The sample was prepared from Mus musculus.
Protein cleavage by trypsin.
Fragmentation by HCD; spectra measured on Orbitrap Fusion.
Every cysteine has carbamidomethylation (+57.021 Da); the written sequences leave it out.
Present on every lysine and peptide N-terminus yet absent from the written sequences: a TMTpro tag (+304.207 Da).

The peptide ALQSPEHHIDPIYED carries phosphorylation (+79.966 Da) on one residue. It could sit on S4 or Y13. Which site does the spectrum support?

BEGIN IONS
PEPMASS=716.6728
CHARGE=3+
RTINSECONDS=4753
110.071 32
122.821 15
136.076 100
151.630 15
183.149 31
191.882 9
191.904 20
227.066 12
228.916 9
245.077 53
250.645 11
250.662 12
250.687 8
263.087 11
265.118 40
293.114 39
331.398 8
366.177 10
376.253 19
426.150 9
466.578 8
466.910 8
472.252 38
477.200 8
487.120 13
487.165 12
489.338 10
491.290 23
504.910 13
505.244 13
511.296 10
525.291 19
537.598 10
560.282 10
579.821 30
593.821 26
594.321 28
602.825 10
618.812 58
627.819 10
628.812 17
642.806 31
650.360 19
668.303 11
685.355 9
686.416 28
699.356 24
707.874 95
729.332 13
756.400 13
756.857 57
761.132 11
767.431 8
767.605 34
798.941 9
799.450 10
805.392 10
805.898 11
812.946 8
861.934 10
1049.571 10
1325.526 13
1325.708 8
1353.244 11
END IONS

Assigned site S4: ALQS[+79.9663]PEHHIDPIYED. There is a fit between b(8)++ at 642.806, b(9)++ at 699.356 and b(10)++ at 756.857 and S4, and none between b(8)++ at 642.806, b(9)++ at 699.356 and b(10)++ at 756.857 and Y13.

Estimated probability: 0.99
Assigned peaks: 263.09 y(2)+ | 426.15 y(3)+ | 376.25 b(1)+ | 489.34 b(2)+ | 642.81 b(8)++ | 699.36 b(9)++ | 756.86 b(10)++ | 805.39 b(11)++ | 861.93 b(12)++ | 245.08 y(2)-H2O+ | 686.42 b(4)-H3PO4+ | 1049.57 b(7)-H3PO4+ | 525.29 b(7)-H3PO4++ | 593.82 b(8)-H3PO4++ | 650.36 b(9)-H3PO4++ | 707.87 b(10)-H3PO4++ | 756.40 b(11)-H3PO4++ | 812.95 b(12)-H3PO4++ | 265.12 int(YE-CO) | 293.11 int(YE) | 366.18 int(HID) | 729.33 int(PEHHID) | 110.07 imm H | 136.08 imm Y | 594.32 b(8)-H3PO4++ 13C | 805.90 b(11)++ 13C